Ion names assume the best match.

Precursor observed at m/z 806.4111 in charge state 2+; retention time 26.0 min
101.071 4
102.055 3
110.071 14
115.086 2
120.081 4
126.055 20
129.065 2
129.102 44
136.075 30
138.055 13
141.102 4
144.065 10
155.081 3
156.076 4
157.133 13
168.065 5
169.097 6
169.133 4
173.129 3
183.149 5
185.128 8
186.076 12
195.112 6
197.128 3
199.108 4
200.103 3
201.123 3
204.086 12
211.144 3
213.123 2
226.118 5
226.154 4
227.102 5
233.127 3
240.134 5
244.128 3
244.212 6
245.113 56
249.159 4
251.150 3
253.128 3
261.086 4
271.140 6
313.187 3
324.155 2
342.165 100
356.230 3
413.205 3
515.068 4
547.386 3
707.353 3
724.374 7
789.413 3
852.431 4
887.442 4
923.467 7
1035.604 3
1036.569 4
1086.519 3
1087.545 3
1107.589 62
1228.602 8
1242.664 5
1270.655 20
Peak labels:
m/z 245.11: y2
m/z 342.17: y3
m/z 1228.60: y11
m/z 185.13: b2
m/z 313.19: b4
m/z 1107.59: b12
m/z 1270.66: b13
m/z 227.10: y2-H2O
m/z 324.16: y3-H2O
m/z 724.37: b15-NH3++
m/z 157.13: a2
m/z 1242.66: a13
m/z 101.07: int AG-CO
m/z 129.07: int AG
m/z 141.10: int AP-CO
m/z 169.10: int AP
m/z 183.15: int PI-CO
m/z 195.11: int PP
m/z 200.10: int AGA
m/z 211.14: int PI
m/z 226.12: int GAP
m/z 102.06: E immonium
m/z 136.08: Y immonium
What it could be:
  AIAGAPIRGNADYPPE - high
Theoretical neutral mass: 1610.8053 Da | Bonds covered: 6 of 15 | Protein: Death-associated protein 1 (LOC103518836, A0A1S3DJB6) | Location: 55-70 | Organism: Diaphorina citri | Residues whose order the peaks leave open: A1-I2, A3-G4, P6-D12, P15-E16

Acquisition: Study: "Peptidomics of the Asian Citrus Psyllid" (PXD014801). Material from Diaphorina citri was analysed. Keep in mind that nobody digested this sample with a protease before measuring it. The instrument used was Orbitrap Fusion Lumos.